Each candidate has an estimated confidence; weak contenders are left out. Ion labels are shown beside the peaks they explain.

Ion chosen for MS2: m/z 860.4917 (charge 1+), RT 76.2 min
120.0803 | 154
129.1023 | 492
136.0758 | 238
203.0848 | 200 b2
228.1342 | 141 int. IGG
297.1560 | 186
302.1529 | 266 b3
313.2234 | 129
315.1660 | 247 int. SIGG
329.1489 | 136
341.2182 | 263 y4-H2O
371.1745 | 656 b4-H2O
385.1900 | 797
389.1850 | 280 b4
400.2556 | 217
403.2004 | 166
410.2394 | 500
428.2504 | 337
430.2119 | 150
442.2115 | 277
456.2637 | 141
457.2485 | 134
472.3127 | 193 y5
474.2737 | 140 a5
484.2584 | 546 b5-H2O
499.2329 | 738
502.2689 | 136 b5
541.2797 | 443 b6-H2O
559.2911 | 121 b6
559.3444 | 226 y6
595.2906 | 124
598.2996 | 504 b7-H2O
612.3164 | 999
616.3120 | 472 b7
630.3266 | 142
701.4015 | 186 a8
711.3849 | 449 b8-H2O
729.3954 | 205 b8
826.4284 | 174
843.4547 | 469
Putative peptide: MAVSIGGIL - confident, 99%
Calculated mass: 859.4837 Da
Precursor mass error: +0.8 ppm
Bond coverage: 7 of 8
Source protein: Multidrug resistance-associated protein 1 (ABCC1, P33527)
Organism: Homo sapiens

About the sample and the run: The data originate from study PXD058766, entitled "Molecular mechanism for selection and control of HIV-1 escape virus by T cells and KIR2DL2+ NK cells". The study covers Homo sapiens and Human immunodeficiency virus 1. Recorded for this sample: strain: CD4.221-C*12:02; material: B lymphoblastoid cells; treatment: HIV-1 NL4-3 PolV472A infection; genotype: virus Pol V472A mutant; time: 3 days post infection; extract: HLA class I peptides (W6/32 immunoprecipitation); fraction: odd fraction pool. Sample preparation did not include digestion with a protease. Which instrument? Q Exactive HF.